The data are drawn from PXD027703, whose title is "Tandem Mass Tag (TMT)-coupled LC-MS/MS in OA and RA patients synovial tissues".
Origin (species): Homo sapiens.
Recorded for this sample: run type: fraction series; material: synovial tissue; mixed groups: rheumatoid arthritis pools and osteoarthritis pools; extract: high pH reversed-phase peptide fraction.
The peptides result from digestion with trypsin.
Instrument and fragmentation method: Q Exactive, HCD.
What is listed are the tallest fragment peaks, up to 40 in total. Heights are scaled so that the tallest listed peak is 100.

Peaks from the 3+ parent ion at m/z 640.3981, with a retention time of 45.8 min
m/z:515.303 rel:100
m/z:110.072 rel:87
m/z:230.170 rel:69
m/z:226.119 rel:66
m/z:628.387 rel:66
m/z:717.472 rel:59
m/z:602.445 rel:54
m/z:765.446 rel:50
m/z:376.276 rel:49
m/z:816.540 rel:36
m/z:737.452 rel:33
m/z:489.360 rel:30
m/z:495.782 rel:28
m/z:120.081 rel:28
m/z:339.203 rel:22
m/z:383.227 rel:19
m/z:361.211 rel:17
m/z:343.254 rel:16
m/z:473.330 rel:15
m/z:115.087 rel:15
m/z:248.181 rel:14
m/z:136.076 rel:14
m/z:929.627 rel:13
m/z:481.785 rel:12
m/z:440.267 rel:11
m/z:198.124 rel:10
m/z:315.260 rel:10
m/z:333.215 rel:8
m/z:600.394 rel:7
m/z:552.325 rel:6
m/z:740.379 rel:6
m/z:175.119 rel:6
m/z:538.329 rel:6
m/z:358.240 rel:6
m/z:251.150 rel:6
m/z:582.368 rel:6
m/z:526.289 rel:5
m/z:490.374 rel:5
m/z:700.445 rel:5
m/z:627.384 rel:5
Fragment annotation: 376.276 [y1 +K[TMT6plex]] | 489.360 [y2 +L] | 602.445 [y3 +L] | 717.472 [y4 +N[Deamidated]] | 816.540 [y5 +V] | 929.627 [y6 +I] | 343.254 [b1 +[TMT6plex]-I] | 515.303 [b3 +GD] | 628.387 [b4 +L] | 765.446 [b5 +H] | 383.227 [b5(2+)] | 495.782 [b7(2+) +PQ] | 552.325 [b8(2+) +I] | 700.445 [y4-NH3] | 315.260 [a1] | 600.394 [a4] | 737.452 [a5] | 198.124 [PQ-CO internal] | 226.119 [PQ internal] | 251.150 [LH internal] | 339.203 [PQI internal] | 110.072 [Imm-H] | 230.170 [tag ion]
ID: [TMT6plex]-IGDLHPQIVN[Deamidated]LLK[TMT6plex] - 99%
Theoretical neutral mass: 1918.1657 Da | Mass error: +3.5 ppm | Explained intensity: 82% | Protein match: Collagen alpha-3(VI) chain (COL6A3, P12111) | Organism: Homo sapiens | Observed mass: 1918.172 Da | Stretches of unproven order: G2-D3, P6-Q7